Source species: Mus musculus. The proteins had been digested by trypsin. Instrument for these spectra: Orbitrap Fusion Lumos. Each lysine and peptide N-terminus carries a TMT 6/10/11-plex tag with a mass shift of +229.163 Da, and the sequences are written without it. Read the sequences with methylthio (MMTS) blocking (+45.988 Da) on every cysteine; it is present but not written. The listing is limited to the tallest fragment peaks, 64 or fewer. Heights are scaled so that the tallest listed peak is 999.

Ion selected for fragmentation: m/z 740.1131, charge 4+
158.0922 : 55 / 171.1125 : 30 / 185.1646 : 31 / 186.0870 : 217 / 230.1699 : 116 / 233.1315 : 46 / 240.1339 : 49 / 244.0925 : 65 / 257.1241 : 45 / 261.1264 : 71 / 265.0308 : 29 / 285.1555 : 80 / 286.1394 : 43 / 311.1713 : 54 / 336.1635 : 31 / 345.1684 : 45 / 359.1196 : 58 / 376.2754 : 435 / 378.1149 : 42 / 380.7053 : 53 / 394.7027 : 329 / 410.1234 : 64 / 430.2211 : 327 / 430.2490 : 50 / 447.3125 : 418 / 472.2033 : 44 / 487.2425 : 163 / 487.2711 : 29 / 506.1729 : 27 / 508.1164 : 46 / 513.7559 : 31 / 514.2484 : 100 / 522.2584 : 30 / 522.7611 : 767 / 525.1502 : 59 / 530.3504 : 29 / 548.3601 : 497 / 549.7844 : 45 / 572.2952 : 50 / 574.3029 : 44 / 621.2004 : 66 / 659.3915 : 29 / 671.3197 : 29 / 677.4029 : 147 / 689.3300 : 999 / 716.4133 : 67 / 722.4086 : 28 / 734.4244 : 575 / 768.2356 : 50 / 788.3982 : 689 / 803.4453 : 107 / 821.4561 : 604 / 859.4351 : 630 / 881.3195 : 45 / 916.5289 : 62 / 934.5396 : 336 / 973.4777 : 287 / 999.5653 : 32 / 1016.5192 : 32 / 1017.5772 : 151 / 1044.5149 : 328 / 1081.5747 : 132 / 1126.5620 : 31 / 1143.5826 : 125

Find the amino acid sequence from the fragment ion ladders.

Converting the precursor at m/z 740.1131 (4+) to neutral mass gives 2956.423 Da.

Take water plus a proton (19.018) as the start and read the y series from the C-terminus:
y1 376.2754: +357.2576 = K(+229.16)
y2 447.3125: +71.0371 = A
y3 548.3601: +101.0476 = T
y4 677.4029: +129.0428 = E
y5 734.4244: +57.0215 = G
y6 821.4561: +87.0317 = S
y7 934.5396: +113.0835 = L/I
y8 1081.5747: +147.0351 = M(+15.99)
What remains between the final y ion and the whole peptide (MH+)? 1875.86 = an unassigned stretch

b ions read from the N-terminal end; the starting point is a proton (1.007):
b2 430.2490: +429.2417 = tentatively A + E, after taking off the terminal +229.16, order unknown
b3 487.2711: +57.0221 = G
b4 574.3029: +87.0318 = S
b5 689.3300: +115.0271 = D
b6 788.3982: +99.0682 = V
b7 859.4351: +71.0369 = A
b8 973.4777: +114.0426 = N
b9 1044.5149: +71.0372 = A
b10 1143.5826: +99.0677 = V

The complement of y 1081.5747 lies 733.28 from b 1143.5826: an unassigned stretch

Together the steps give <gap 429.2417>GSDVANAV<gap 733.28>M(ox)LSGETAK, with each open stretch written as its mass. L is written for L/I.

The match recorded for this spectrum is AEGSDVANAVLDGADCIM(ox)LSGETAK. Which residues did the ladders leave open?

(tmt)-AE accounts for the 429.2417 gap (calc. 429.243).
LDGADC(mmts)I accounts for the 733.28 gap (calc. 733.277).
The whole peptide comes to 2956.423 Da, against 2956.423 measured.

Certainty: high
Peak assignments:
- 158.0922: internal AN-CO
- 171.1125: internal VA
- 186.0870: internal AN
- 230.1699: cleaved tag
- 233.1315: internal IM(ox)-CO
- 244.0925: internal DGA
- 257.1241: internal ANA
- 261.1264: internal IM(ox)
- 265.0308: internal DC
- 285.1555: internal VAN
- 286.1394: internal DVA
- 359.1196: internal DGAD
- 376.2754: y1
- 378.1149: internal DCI
- 410.1234: internal CIM(ox)
- 430.2490: b2
- 447.3125: y2
- 487.2711: b3
- 525.1502: internal DCIM(ox)
- 530.3504: y3-H2O
- 548.3601: y3
- 574.3029: b4
- 659.3915: y4-H2O
- 671.3197: b5-H2O
- 677.4029: y4
- 689.3300: b5
- 716.4133: y5-H2O
- 734.4244: y5
- 788.3982: b6
- 803.4453: y6-H2O
- 821.4561: y6
- 859.4351: b7
- 916.5289: y7-H2O
- 934.5396: y7
- 973.4777: b8
- 1016.5192: a9
- 1017.5772: y8-CH4SO
- 1044.5149: b9
- 1081.5747: y8
- 1126.5620: b10-NH3
- 1143.5826: b10